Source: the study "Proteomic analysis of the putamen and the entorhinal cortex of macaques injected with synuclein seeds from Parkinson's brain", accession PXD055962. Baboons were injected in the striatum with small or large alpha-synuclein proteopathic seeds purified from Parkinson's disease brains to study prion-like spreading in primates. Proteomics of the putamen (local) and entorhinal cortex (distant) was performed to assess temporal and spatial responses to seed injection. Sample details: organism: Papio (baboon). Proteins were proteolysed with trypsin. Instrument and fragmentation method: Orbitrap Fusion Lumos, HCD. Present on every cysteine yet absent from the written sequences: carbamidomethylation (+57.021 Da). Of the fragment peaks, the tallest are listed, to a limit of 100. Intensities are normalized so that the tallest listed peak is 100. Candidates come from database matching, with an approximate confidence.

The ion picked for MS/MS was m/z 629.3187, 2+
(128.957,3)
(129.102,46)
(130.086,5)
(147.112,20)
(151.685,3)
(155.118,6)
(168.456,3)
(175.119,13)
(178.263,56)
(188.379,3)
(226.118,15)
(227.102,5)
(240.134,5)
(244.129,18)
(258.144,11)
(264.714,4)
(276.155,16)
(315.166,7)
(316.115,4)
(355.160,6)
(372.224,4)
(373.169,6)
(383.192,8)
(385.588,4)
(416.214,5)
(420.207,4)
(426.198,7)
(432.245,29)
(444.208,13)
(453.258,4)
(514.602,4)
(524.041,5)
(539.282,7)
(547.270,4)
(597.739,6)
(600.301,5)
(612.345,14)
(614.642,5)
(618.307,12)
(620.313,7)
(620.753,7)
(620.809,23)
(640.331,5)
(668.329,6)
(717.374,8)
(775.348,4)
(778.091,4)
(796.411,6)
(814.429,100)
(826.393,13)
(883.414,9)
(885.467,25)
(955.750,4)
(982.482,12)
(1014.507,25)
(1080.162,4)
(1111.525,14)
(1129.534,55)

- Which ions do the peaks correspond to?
  147.112 y1+, 276.155 y2+, 432.245 y4+, 547.270 y5+, 618.307 y6+, 717.374 y7+, 814.429 y8+, 885.467 y9+, 1014.507 y10+, 1129.534 y11+, 244.129 b2+, 373.169 b3+, 444.208 b4+, 640.331 b6+, 826.393 b8+, 883.414 b9+, 982.482 b10+, 1111.525 b11+, 129.102 y1-H2O+, 130.086 y1-NH3+, 258.144 y2-H2O+, 600.301 y6-H2O+, 796.411 y8-H2O+, 226.118 b2-H2O+, 227.102 b2-NH3+, 355.160 b3-H2O+, 426.198 b4-H2O+, 416.214 a4+, 620.313 prec-H2O++, 620.809 prec-NH3++, 316.115 int DEA, 383.192 int PVAD, 539.282 int PVADGV

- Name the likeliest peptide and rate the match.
  KDEAPVADGVEK, probability 99%

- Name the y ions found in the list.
  y1, y2, y4, y5, y6, y7, y8, y9, y10 and y11.